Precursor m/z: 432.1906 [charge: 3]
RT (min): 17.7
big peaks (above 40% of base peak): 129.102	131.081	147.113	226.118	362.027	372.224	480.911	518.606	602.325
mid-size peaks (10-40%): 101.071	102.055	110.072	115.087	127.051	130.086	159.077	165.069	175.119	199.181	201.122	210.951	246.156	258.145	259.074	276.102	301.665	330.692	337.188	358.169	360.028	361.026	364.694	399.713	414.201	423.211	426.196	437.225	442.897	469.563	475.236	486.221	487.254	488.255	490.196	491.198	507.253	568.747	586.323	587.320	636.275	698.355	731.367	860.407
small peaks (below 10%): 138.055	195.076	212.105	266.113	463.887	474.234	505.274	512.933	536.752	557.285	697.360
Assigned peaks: 147.113 -> y1 +K | 505.274 -> y4 +SRD | 602.325 -> y5 +P | 301.665 -> y5 2+ | 731.367 -> y6 +E | 860.407 -> y7 +E | 568.747 -> y9 2+ +M(ox)E | 159.077 -> b2 +SA | 129.102 -> y1-H2O | 130.086 -> y1-NH3 | 486.221 -> y8-H2O 2+ | 536.752 -> y9-CH4SO 2+ | 131.081 -> a2 | 102.055 -> immonium E
First choice: SAM(ox)EEEPSRDK (99%)
Elemental formula: C50H83N15O23S; Calculated mass: 1293.5507 Da; Bond coverage: 6 of 10; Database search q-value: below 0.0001; Protein match: Solute carrier family 22 member 12 (Slc22a12, Q8CFZ5); Position in protein: 322-332; Measured neutral mass: 1293.550 Da; Stretches of unproven order: S1-A2, M3-E4, S8-D10

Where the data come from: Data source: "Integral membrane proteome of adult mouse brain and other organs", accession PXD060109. Sampled organism(s): Mus musculus. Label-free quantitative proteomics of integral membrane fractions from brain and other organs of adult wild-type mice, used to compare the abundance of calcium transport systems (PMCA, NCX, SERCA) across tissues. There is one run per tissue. Digestion: trypsin.